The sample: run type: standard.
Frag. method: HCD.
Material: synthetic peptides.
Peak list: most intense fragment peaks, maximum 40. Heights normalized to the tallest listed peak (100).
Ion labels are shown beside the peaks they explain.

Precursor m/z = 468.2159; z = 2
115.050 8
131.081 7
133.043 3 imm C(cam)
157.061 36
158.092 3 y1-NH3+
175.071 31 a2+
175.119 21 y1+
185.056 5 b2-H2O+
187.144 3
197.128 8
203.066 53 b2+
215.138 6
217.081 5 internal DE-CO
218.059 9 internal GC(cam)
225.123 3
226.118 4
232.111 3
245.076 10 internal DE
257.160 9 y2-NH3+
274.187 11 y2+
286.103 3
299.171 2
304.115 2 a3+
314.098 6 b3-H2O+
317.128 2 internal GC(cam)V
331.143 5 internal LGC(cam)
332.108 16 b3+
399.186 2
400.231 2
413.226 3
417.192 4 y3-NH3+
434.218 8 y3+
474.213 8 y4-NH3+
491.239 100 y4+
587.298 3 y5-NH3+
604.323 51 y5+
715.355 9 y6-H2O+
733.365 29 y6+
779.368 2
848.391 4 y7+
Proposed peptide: SDELGC(cam)VR, probability 99%
Modified residues: carbamidomethylation on C6
Matched intensity: 81%
Observed mass: 934.417 Da